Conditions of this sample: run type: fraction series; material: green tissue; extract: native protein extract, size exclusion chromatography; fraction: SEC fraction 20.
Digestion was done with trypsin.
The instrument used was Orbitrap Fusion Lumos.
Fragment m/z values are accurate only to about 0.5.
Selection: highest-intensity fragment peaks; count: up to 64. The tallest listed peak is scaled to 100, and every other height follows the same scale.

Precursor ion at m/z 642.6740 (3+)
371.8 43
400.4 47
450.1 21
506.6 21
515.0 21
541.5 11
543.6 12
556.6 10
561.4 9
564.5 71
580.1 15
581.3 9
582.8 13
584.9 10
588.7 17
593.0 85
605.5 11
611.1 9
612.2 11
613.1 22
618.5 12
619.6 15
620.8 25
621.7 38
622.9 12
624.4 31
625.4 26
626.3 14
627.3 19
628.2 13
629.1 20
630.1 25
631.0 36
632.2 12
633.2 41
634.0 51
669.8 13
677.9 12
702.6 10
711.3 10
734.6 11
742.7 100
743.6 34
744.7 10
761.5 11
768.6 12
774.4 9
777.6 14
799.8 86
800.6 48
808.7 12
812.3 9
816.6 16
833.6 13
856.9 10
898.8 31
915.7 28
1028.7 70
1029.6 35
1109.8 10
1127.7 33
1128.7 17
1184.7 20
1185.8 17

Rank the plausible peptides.
AGEFTDFFLVGPGSAGLLK - 0.99

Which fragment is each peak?
- 742.7: y8
- 799.8: y9
- 593.0: b11++
- 564.5: b10++
- 1028.7: b9
- 800.6: y9 isotope
- 400.4: y9++
- 1029.6: b9 isotope
- 743.6: y8 isotope
- 1127.7: b10
- 898.8: y10
- 915.7: b8
- 515.0: b9++
- 450.1: y10++
- 1184.7: b11
- 1128.7: b10 isotope
- 1185.8: b11 isotope
- 588.7: y6
- 580.1: y12++
- 777.6: b16++
- 768.6: b7
- 761.5: y15++
- 711.3: y14++

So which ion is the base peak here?
The signal at m/z 742.7 corresponds to y8, namely the last 8 residues (PGSAGLLK), charge 1+.